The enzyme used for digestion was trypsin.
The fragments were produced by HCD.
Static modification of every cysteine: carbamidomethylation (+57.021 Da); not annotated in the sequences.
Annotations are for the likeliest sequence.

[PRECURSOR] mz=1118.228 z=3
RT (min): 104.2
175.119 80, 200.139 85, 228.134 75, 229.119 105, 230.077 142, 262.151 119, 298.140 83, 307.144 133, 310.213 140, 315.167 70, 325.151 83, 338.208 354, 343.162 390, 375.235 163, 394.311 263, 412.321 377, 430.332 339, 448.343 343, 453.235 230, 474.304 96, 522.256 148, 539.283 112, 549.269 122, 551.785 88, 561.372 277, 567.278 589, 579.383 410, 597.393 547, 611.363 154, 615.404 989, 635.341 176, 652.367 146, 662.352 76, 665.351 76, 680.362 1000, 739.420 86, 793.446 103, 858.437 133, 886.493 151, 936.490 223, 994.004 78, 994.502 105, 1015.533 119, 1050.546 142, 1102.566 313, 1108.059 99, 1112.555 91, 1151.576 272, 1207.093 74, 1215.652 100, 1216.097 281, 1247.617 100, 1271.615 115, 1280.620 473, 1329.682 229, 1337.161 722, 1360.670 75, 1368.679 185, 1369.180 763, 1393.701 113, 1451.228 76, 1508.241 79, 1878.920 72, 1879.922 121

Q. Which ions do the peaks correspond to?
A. 175.119 [y1 +R] | 262.151 [y2 +S] | 375.235 [y3 +I] | 474.304 [y4 +V] | 611.363 [y5 +H] | 739.420 [y6 +Q] | 886.493 [y7 +F] | 1015.533 [y8 +E] | 1102.566 [y9 +S] | 551.785 [y9^2] | 1215.652 [y10 +L] | 1329.682 [y11 +N] | 665.351 [y11^2] | 858.437 [y15^2] | 936.490 [y16^2 +R] | 994.004 [y17^2 +D] | 1050.546 [y18^2 +I] | 1108.059 [y19^2 +D] | 1151.576 [y20^2 +S] | 1216.097 [y21^2 +E] | 1280.620 [y22^2 +E] | 1337.161 [y23^2 +L] | 1393.701 [y24^2 +I] | 1508.241 [y26^2 +DN] | 338.208 [b3 +(pyro)-QLI] | 453.235 [b4 +D] | 567.278 [b5 +N] | 680.362 [b6 +I] | 793.446 [b7 +L] | 1207.093 [y21-H2O^2] | 1271.615 [y22-H2O^2] | 549.269 [b5-H2O] | 662.352 [b6-H2O] | 310.213 [a3] | 539.283 [a5] | 652.367 [a6] | 1112.555 [prec-NH3^3] | 200.139 [int(NI-CO)] | 228.134 [int(NI)] | 229.119 [int(ID)] | 230.077 [int(DN)] | 315.167 [int(NLS)] | 343.162 [int(IDN)] | 994.502 [y17^2+i]

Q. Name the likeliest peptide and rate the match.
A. {"(pyro)-QLIDNILEESDIDRDGTINLSEFQHVISR": "very strong, 99%"}